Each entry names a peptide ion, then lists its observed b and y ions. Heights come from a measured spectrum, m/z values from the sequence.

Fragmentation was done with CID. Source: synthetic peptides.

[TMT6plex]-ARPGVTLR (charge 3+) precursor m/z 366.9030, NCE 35
175.119 57 y1
195.129 3 y3^2
229.158 60 b2^2
244.663 1 y4^2
273.174 4 y5^2
277.684 3 b3^2
288.203 17 y2
301.207 15 b1
306.195 8 b4^2
321.700 35 y6^2
355.729 22 b5^2
389.251 81 y3
399.751 6 y7^2
406.253 76 b6^2
457.308 12 b2
462.795 100 b7^2
488.319 21 y4
545.341 25 y5
642.393 40 y6
811.499 6 b6

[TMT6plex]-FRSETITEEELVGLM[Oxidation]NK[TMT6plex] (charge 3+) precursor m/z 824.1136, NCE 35
319.181 1 y3^2
375.723 3 y4^2
376.276 10 y1
377.239 3 b1
404.233 2 y5^2
453.768 3 y6^2
482.277 2 b6^2
490.319 14 y2
510.310 2 y7^2
533.340 2 b2
574.831 5 y8^2
597.322 8 b8^2
620.372 2 b3
637.354 15 y3
639.352 2 y9^2
661.843 10 b9^2
703.874 2 y10^2
726.364 87 b10^2
749.414 3 b4
750.438 10 y4
754.397 1 y11^2
782.906 100 b11^2
807.460 46 y5
832.441 23 b12^2
850.462 1 b5
860.951 44 b13^2
906.528 11 y6
917.493 28 b14^2
963.546 2 b6
969.501 1 y15^2
991.011 17 b15^2
1019.612 4 y7
1047.551 5 y16^2
1064.594 2 b7
1148.655 4 y8
1193.636 2 b8
1322.679 1 b9
1451.722 3 b10
1564.806 3 b11
1663.874 2 b12

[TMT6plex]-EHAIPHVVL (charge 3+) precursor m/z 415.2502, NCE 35
132.102 2 y1
231.170 14 y2
248.639 6 b2^2
284.158 9 b3^2
339.221 88 y6^2
340.700 11 b4^2
359.213 5 b1
457.756 100 b6^2
496.272 6 b2
507.290 73 b7^2
556.824 15 b8^2
564.350 15 y5
567.309 8 b3
677.434 2 y6
680.393 14 b4

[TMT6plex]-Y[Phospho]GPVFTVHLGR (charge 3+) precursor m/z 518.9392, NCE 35
173.116 2 y3^2
175.119 3 y1
232.140 10 y2
241.645 22 y4^2
291.180 9 y5^2
341.703 15 y6^2
345.224 25 y3
415.238 69 y7^2
464.772 4 y8^2
473.200 8 b1
482.283 73 y4
513.298 79 y9^2
530.221 16 b2
581.352 28 y5
605.797 18 b8^2
627.274 4 b3
662.339 11 b9^2
682.399 34 y6
690.849 5 b10^2
726.343 100 b4
829.468 15 y7
873.411 17 b5
928.536 1 y8
974.459 4 b6
1073.527 2 b7

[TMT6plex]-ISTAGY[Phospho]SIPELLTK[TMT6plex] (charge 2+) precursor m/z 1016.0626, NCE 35
343.254 9 b1
376.276 11 y1
430.286 6 b2
477.323 15 y2
531.334 9 b3
590.407 12 y3
602.371 12 b4
659.393 6 b5
703.492 16 y4
715.381 2 y10^2
832.534 3 y5
844.939 1 y13^2
902.422 10 b6
929.587 100 y6
989.454 18 b7
1042.671 6 y7
1102.538 26 b8
1129.703 12 y8
1328.634 7 b10
1372.733 4 y9
1429.754 16 y10
1441.718 7 b11
1500.791 10 y11
1554.802 8 b12
1601.839 5 y12
1655.849 2 b13
1688.871 10 y13

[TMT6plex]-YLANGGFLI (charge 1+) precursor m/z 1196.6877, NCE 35
393.234 5 b1
506.297 7 y5
577.355 8 b3
620.340 2 y6
691.377 14 y7
748.419 8 b5
804.461 3 y8
805.441 15 b6
952.509 47 b7
1065.593 100 b8

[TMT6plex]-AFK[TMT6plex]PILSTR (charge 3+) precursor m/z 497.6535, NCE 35
175.119 22 y1
276.167 4 y2
301.207 11 b1
363.199 4 y3
403.270 91 b3^2
448.276 9 b2
451.797 7 b4^2
476.283 13 y4
508.339 58 b5^2
522.342 16 y7^2
564.881 100 b6^2
589.367 4 y5
595.877 27 y8^2
608.397 71 b7^2
658.921 62 b8^2
686.420 40 y6
805.534 2 b3

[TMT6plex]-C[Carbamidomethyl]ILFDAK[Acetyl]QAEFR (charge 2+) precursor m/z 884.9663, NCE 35
322.187 30 y2
390.201 45 b1
451.230 4 y3
503.285 34 b2
522.267 7 y4
616.369 51 b3
633.828 7 y10^2
650.326 6 y5
659.855 8 b9^2
763.437 33 b4
820.431 12 y6
878.464 86 b5
891.468 100 y7
949.501 16 b6
1006.495 33 y8
1119.607 23 b7
1153.564 49 y9
1247.666 12 b8
1266.648 50 y10
1318.703 10 b9
1379.732 27 y11
1447.745 25 b10
1594.814 9 b11

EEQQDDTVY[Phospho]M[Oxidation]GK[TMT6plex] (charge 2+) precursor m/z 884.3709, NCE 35
376.276 9 y1
387.151 3 b3
433.297 23 y2
512.243 3 y6^2
515.210 9 b4
569.756 2 y7^2
580.333 24 y3
627.270 2 y8^2
630.237 4 b5
691.299 8 y9^2
745.263 7 b6
755.328 19 y10^2
823.362 100 y4
846.311 7 b7
922.431 15 y5
945.380 11 b8
1023.478 14 y6
1138.505 12 y7
1188.409 4 b9
1253.532 12 y8
1335.445 2 b10
1381.591 1 y9
1392.466 1 b11

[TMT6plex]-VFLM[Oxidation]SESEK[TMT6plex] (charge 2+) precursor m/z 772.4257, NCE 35
329.239 23 b1
376.276 100 y1
476.307 21 b2
478.234 2 y6^2
505.318 7 y2
534.776 16 y7^2
589.391 28 b3
592.350 23 y3
608.310 30 y8^2
721.393 12 y4
736.427 44 b4
808.425 21 y5
823.459 5 b5
952.501 9 b6
955.460 9 y6
1068.544 23 y7
1168.576 19 b8
1215.613 23 y8